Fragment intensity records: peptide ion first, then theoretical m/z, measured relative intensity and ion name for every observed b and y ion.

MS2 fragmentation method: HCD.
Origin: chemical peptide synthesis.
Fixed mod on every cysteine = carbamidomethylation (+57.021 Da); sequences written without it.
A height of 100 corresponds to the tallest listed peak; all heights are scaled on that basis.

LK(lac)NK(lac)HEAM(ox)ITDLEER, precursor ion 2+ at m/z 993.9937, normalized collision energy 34
> 546.29 = 100 <y4+>
> 304.16 = 77 <y2+>
> 314.21 = 67 <b2+>
> 175.12 = 63 <y1+>
> 894.47 = 49 <b6+>
> 765.43 = 42 <b5+>
> 428.25 = 37 <b3+>
> 1093.52 = 35 <y9+>
> 628.37 = 34 <b4+>
> 762.36 = 33 <y6+>
> 661.32 = 32 <y5+>
> 965.51 = 31 <b7+>
> 875.45 = 30 <y7+>
> 1359.62 = 30 <y11+>
> 1222.56 = 29 <y10+>
> 433.20 = 21 <y3+>
> 680.31 = 15 <y11++>
> 1022.48 = 9 <y8+>

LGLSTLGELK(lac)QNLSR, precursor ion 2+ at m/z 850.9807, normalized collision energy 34
> 1116.60 = 100 <y9+>
> 1229.68 = 31 <y10+>
> 817.45 = 27 <y6+>
> 930.54 = 25 <y7+>
> 1330.73 = 22 <y11+>
> 617.34 = 17 <y5+>
> 1417.76 = 17 <y12+>
> 1059.58 = 14 <y8+>
> 175.12 = 12 <y1+>
> 489.28 = 10 <y4+>
> 284.20 = 9 <b3+>
> 262.15 = 9 <y2+>
> 171.11 = 9 <b2+>
> 375.24 = 5 <y3+>
> 371.23 = 4 <b4+>
> 472.28 = 4 <b5+>
> 1587.87 = 2 <y14+>
> 1212.68 = 1 <b11+>

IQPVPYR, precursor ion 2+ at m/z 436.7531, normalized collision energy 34
> 631.36 = 100 <y5+>
> 175.12 = 57 <y1+>
> 435.24 = 32 <y3+>
> 242.15 = 10 <b2+>
> 534.30 = 5 <y4+>
> 338.18 = 1 <y2+>

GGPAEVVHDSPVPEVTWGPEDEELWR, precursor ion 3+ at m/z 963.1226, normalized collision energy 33
> 1130.51 = 100 <y9+>
> 1145.56 = 77 <b12+>
> 1073.49 = 57 <y8+>
> 1316.59 = 30 <y10+>
> 1417.64 = 24 <y11+>
> 537.25 = 20 <y8++>
> 283.14 = 20 <b4+>
> 949.44 = 19 <b10+>
> 732.37 = 19 <y5+>
> 879.43 = 14 <b17++>
> 175.12 = 14 <y1+>
> 976.44 = 14 <y7+>
> 862.41 = 13 <b9+>
> 847.39 = 12 <y6+>
> 603.32 = 9 <y4+>
> 474.28 = 8 <y3+>
> 747.38 = 8 <b8+>
> 1046.49 = 8 <b11+>
> 1371.65 = 7 <b14+>
> 1742.80 = 7 <y14+>
> 1470.72 = 6 <b15+>
> 511.25 = 5 <b6+>
> 212.10 = 4 <b3+>
> 523.75 = 4 <b11++>